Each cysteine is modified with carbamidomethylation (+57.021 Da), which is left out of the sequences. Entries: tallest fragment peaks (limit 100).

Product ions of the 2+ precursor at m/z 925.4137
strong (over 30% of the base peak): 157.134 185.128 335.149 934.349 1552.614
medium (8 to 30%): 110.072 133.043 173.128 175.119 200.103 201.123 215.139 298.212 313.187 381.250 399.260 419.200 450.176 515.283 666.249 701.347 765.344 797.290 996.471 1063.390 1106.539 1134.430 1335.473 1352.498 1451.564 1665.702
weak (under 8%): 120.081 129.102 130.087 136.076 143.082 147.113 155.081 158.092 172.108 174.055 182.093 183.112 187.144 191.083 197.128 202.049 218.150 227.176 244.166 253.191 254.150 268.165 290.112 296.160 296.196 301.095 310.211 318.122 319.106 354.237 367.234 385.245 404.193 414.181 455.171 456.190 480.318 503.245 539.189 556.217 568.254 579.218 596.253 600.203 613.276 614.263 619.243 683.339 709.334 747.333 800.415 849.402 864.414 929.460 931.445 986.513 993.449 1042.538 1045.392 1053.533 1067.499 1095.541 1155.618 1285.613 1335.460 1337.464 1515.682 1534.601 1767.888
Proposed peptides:
1) ALLTVW[+31.9898]AEHMSEDCR	90%
Elemental formula: C77H120N22O27S2
Cleavages seen: 13 of 14
Annotated peaks:
immonium H: 110.072
immonium C(cam): 133.043
a2: 157.134
y1-NH3: 158.092
internal TV-CO: 173.128
y1: 175.119
internal TV-H2O: 183.112
b2: 185.128
internal LT-CO: 187.144
internal LT-H2O: 197.128
internal TV: 201.123
internal LT: 215.139
internal LL: 227.176
internal W[+31.9898]A: 290.112
b3: 298.212
y2-NH3: 318.122
y2: 335.149
b4-H2O: 381.250
b4: 399.260
y3: 450.176
b5-H2O: 480.318
internal W[+31.9898]AEH: 556.217
y4: 579.218
y5: 666.249
y6: 797.290
y7: 934.349
b9: 1053.533
y8: 1063.390
y9: 1134.430
y10-NH3: 1335.473
y10: 1352.498
y11: 1451.564
b13: 1515.682
y12-H2O: 1534.601
y12: 1552.614
y13: 1665.702

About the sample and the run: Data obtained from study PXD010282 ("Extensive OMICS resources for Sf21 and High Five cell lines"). The study covers Spodoptera frugiperda and Trichoplusia ni. The sample: strain: Sf21; material: cells; extract: tryptic peptides, high pH reversed-phase prefractionated; method: MaxQuant Andromeda peak list, HCD FTMS. The enzyme used for digestion was trypsin. Where isotope peaks gave a fragment's charge, it was converted to its singly charged m/z.